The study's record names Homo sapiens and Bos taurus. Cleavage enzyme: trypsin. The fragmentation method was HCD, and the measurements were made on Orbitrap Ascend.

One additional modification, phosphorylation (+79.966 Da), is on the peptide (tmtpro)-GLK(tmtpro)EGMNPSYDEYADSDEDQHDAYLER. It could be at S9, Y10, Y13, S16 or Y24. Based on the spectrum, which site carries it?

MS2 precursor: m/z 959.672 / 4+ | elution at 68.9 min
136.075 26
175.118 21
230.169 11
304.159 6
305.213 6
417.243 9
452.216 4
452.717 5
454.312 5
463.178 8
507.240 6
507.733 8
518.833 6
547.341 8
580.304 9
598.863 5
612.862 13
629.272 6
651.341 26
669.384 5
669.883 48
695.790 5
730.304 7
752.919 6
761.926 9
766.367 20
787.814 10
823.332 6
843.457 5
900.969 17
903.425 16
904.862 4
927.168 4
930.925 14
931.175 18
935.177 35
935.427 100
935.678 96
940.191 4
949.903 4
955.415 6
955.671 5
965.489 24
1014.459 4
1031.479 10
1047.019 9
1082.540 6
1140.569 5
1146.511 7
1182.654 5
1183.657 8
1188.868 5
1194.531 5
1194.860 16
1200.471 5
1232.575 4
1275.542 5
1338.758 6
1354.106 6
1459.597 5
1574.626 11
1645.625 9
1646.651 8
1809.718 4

The modification must be on S16, not on Y13, to fit b13++ at 1047.019 and b14++ at 1082.540. Ion(s) b11++ at 900.969, b12++ at 965.489 and b13++ at 1047.019: match for S16, no match for Y10. b9++ at 761.926, b11++ at 900.969 and b12++ at 965.489 can be explained by S16 but not by S9. The modified residue is S16: (tmtpro)-GLK(tmtpro)EGMNPSYDEYADS(ph)DEDQHDAYLER.

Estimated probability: 0.99
Annotated peaks:
imm. Y: 136.075
y1: 175.118
y2: 304.159
cleaved tag: 305.213
y3: 417.243
y7++: 452.216
y7++ isotope: 452.717
b3++: 454.312
int PSYD: 463.178
y8-H2O++: 507.240
y8-NH3++: 507.733
b4++: 518.833
b5++: 547.341
y4: 580.304
b6++: 612.862
y10-H2O++: 629.272
y5: 651.341
b7++: 669.883
y11++: 695.790
y12-H3PO4++: 730.304
b9-H2O++: 752.919
b9++: 761.926
y6: 766.367
y13-H3PO4++: 787.814
y14-H3PO4++: 823.332
b10++: 843.457
b11++: 900.969
y7: 903.425
y15-H3PO4++: 904.862
precursor-H3PO4++++: 935.177
precursor-H3PO4++++ isotope: 935.427
precursor-H3PO4++++ 2nd isotope: 935.678
precursor-NH3++++: 955.415
precursor-NH3++++ isotope: 955.671
b12++: 965.489
y8-NH3: 1014.459
y8: 1031.479
b13++: 1047.019
b14++: 1082.540
y9: 1146.511
y20-H3PO4++: 1200.471
y10: 1275.542
b7: 1338.758
b19-H3PO4++: 1354.106
y12-H3PO4: 1459.597
y13-H3PO4: 1574.626